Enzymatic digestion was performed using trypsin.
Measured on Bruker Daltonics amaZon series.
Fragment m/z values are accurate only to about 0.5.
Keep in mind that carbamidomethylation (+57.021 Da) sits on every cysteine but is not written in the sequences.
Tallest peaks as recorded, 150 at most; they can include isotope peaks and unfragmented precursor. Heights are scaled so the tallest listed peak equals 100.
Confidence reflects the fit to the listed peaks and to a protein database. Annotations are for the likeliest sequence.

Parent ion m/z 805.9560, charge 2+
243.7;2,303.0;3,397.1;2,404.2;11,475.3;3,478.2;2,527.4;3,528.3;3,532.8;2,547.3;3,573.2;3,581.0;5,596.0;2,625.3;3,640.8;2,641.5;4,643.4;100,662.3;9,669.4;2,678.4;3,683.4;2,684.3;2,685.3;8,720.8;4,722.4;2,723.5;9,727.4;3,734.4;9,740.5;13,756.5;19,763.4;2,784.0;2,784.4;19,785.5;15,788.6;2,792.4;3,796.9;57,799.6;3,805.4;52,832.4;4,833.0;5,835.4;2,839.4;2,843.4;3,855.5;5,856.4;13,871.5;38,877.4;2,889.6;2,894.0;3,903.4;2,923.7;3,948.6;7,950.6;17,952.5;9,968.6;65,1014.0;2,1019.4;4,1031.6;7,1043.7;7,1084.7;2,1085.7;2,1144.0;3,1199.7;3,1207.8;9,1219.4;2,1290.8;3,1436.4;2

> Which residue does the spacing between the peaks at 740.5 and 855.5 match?
The gap comes to 115.0. The residue that fits is aspartate (D), residue mass 115.0.

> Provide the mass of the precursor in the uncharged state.
1609.897 Da, from (m/z − 1.00728) × 2.

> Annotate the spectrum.
643.4 y_6+, 968.6 b_10+, 796.9 precursor-H2O++, 871.5 y_8+, 756.5 y_7+, 950.6 b_10-H2O+, 740.5 b_8+, 404.2 y_3+, 723.5 b_8-NH3+, 1207.8 b_13+, 855.5 b_9+, 641.5 b_7+, 527.4 b_6+, 475.3 y_4+, 1290.8 b_14-H2O+, 1199.7 y_11+, 1084.7 y_10+, 722.4 b_8-H2O+

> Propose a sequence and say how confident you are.
AGIGLDNVDIPAATKR (99%)

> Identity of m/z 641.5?
At m/z 641.5 the ion is b_7+, which denotes the first 7 residues (AGIGLDN), charge 1+.

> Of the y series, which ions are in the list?
y3, y4, y6, y7, y8, y10 and y11.

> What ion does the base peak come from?
The ion at m/z 643.4 is y_6+, corresponding to the last 6 residues (PAATKR), charge 1+.